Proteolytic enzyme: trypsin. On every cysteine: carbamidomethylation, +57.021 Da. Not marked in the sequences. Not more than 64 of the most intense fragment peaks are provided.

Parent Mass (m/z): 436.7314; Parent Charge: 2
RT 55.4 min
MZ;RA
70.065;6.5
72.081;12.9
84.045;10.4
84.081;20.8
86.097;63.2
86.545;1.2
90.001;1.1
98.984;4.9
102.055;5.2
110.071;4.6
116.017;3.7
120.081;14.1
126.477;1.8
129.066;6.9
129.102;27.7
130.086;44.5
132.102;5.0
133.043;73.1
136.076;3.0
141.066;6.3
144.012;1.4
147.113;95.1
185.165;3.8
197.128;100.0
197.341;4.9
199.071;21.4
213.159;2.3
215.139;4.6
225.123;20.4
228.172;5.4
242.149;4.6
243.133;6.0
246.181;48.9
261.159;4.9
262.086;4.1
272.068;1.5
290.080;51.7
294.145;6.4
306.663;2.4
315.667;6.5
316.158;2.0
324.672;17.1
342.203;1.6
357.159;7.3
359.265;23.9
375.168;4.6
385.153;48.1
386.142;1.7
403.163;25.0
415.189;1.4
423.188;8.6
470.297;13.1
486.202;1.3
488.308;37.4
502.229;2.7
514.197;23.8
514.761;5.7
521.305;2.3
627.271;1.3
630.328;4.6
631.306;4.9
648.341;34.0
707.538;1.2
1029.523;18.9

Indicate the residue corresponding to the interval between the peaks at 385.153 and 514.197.
Gap of 129.044 observed, consistent with residue mass 129.043 for glutamate (E).

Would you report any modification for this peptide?
Yes. Present: cyclisation to pyroglutamate on the N-terminus.

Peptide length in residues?
Residues: 7.

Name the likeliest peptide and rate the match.
(-17.03)-QLCEIVK, 99%

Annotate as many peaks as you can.
ion	m/z
y1	147.11
y2	246.18
y3	359.27
y4	488.31
y5	648.34
y5++	324.67
b2	225.12
b3	385.15
b4	514.20
y1-H2O	129.10
y1-NH3	130.09
y2-H2O	228.17
y4-H2O	470.30
y5-H2O	630.33
y5-NH3	631.31
y5-H2O++	315.67
y5-NH3++	316.16
a1	84.05
a2	197.13
a3	357.16
a4	486.20
IV-CO internal	185.17
IV internal	213.16
EI-CO internal	215.14
EI internal	243.13
CE-CO internal	262.09
CE-H2O internal	272.07
CE internal	290.08
EIV internal	342.20
LCE internal	403.16
CEIV internal	502.23
V immonium	72.08
K-NH3 immonium	84.08
L/I immonium	86.10
E immonium	102.06
C(cam) immonium	133.04

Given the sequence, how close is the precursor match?
Compared with the calculated m/z (436.7309), the error amounts to +1.0 ppm.